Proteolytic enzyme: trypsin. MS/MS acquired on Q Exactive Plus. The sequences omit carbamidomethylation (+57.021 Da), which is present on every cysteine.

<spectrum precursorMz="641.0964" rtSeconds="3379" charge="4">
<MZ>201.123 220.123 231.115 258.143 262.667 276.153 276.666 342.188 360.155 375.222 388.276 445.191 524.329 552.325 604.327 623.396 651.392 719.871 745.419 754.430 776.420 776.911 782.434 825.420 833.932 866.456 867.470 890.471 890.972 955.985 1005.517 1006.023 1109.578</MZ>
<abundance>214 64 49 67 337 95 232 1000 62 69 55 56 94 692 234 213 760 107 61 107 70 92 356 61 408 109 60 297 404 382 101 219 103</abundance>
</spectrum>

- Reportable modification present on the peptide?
  No.

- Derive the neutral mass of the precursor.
  (m/z − 1.00728) × 4 = 2560.356 Da.

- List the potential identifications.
  RGQPLVMLDLDTIDKYVTQVEK
Certainty: very strong, 99%

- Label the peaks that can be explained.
  201.123,int. VT
220.123,b4++
231.115,int. VM
258.143,y2-H2O
276.153,y2
276.666,b5++
342.188,b3
360.155,int. MLD
375.222,y3
445.191,int. DLDT
524.329,a5
552.325,b5
604.327,y5
623.396,a6
651.392,b6
719.871,y12++
776.420,y13++
782.434,b7
825.420,y14-NH3++
833.932,y14++
866.456,y7
890.471,y15++
890.972,y15++ iso1
955.985,y16++
1005.517,y17++
1006.023,y17++ iso1
1109.578,y9

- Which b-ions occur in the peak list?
  b3, b4, b5, b6 and b7.

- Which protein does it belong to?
  Proteasome subunit alpha type (NEZAVI_LOCUS2555, A0A9P0E812), residues 216 to 237.